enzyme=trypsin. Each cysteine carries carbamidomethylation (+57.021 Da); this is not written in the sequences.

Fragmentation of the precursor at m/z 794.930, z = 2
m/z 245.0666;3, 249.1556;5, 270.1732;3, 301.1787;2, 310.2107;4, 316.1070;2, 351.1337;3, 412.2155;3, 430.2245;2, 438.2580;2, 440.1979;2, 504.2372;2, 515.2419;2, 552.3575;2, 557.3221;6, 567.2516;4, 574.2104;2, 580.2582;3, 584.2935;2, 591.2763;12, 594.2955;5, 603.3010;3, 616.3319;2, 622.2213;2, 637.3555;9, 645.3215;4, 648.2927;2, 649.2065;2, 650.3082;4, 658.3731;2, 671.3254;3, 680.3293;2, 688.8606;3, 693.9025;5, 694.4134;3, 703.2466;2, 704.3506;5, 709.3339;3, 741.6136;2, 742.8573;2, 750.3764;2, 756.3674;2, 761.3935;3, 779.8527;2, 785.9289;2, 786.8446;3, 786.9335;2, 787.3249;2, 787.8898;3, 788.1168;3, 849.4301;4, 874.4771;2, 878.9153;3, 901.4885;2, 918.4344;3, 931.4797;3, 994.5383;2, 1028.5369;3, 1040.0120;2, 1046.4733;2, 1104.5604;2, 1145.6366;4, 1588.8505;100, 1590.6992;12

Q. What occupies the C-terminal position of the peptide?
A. It is lysine (K).

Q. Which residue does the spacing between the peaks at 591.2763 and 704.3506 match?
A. For a gap of 113.0743, the match is leucine or isoleucine (L/I), with residue mass 113.0841.

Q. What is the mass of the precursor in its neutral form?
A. 1587.845 Da. Working: subtract the proton mass 1.00728 from the m/z, then multiply by 2.

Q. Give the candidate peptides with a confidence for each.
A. SDIKLTGLGLPSEMK
ID confidence: confident
Competing matches: none close

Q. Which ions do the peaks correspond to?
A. 557.3221 is b5, 591.2763 is y5, 637.3555 is y12++, 658.3731 is b6, 693.9025 is y13++, 704.3506 is y6, 761.3935 is y7, 785.9289 is precursor-H2O++, 874.4771 is y8, 931.4797 is y9, 1145.6366 is y11, 1588.8505 is precursor

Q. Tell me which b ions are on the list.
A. b5 and b6.

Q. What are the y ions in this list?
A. y5, y6, y7, y8, y9, y11, y12 and y13.